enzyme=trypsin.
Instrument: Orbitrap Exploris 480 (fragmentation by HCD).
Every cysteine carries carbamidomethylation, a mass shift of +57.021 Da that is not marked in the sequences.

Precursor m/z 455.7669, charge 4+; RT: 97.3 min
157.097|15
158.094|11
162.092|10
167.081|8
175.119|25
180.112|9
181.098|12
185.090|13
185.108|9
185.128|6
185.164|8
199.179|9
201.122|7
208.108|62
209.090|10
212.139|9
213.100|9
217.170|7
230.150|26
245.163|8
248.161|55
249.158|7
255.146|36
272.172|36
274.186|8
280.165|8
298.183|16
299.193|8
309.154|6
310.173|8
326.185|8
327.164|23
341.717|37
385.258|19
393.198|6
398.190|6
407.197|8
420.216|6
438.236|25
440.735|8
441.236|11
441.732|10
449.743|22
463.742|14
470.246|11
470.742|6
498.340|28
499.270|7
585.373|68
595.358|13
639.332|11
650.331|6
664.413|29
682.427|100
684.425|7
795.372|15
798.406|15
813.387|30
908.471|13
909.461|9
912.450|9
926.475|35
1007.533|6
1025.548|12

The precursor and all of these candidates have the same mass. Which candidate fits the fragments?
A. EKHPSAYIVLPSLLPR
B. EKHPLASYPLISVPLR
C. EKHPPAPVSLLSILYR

Candidate A: EKHPSAYIVLPSLLPR. b and y ions matched to peaks: 13 for A, 5 for B and 1 for C.

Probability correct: 0.99
Identified fragments:
- 682.427: y6
- 585.373: y5
- 341.717: y6^2
- 272.172: y2
- 255.146: y2-NH3
- 926.475: b8
- 813.387: b7
- 664.413: y6-H2O
- 498.340: y4
- 230.150: a2
- 175.119: y1
- 385.258: y3
- 157.097: internal-PS-CO
- 795.372: b7-H2O
- 463.742: b8^2
- 185.090: internal-PS
- 908.471: b8-H2O
- 1025.548: b9
- 158.094: y1-NH3
- 909.461: b8-NH3
- 167.081: internal-PS-H2O
- 407.197: b7^2
- 201.122: internal-SL
- 398.190: b7-H2O^2
- 650.331: b6
- 1007.533: b9-H2O